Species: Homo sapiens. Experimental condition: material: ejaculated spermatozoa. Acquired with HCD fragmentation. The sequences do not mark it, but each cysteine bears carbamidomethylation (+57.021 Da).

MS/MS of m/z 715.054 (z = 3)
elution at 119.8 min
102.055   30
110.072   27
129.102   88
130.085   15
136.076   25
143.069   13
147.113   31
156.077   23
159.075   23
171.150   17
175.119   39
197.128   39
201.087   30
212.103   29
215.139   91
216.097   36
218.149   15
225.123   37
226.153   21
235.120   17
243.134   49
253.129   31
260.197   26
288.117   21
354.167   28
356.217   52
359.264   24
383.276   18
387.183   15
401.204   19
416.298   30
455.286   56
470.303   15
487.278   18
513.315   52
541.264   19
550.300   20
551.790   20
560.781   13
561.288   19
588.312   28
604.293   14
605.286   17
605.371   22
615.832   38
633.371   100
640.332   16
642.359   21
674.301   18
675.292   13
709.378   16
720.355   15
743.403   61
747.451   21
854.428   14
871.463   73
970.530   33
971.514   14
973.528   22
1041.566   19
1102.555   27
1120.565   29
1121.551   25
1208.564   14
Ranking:
1. RILSYPKDEAVQTEPIQR, confident
PTMs: none
Chemical formula: C94H155N27O30
Calculated mass: 2142.1433 Da
Measured neutral mass: 2142.140 Da
Fragment matches:
102.055   30 imm E
110.072   27 unknown
129.102   88 unknown
130.085   15 unknown
136.076   25 imm Y
143.069   13 unknown
147.113   31 unknown
156.077   23 unknown
159.075   23 unknown
171.150   17 unknown
175.119   39 y1
197.128   39 unknown
201.087   30 unknown
212.103   29 unknown
215.139   91 unknown
216.097   36 unknown
218.149   15 unknown
225.123   37 unknown
226.153   21 unknown
235.120   17 unknown
243.134   49 unknown
253.129   31 unknown
260.197   26 unknown
288.117   21 unknown
354.167   28 unknown
356.217   52 unknown
359.264   24 unknown
383.276   18 b3
387.183   15 unknown
401.204   19 unknown
416.298   30 unknown
455.286   56 unknown
470.303   15 b4
487.278   18 b8^2
513.315   52 y4
541.264   19 PKDEA internal
550.300   20 unknown
551.790   20 unknown
560.781   13 unknown
561.288   19 unknown
588.312   28 unknown
604.293   14 unknown
605.286   17 unknown
605.371   22 a5
615.832   38 unknown
633.371   100 b5
640.332   16 PKDEAV internal
642.359   21 y5
674.301   18 unknown
675.292   13 unknown
709.378   16 parent-17^3
720.355   15 unknown
743.403   61 y6
747.451   21 unknown
854.428   14 y7-17
871.463   73 y7
970.530   33 y8
971.514   14 unknown
973.528   22 unknown
1041.566   19 y9
1102.555   27 unknown
1120.565   29 unknown
1121.551   25 unknown
1208.564   14 unknown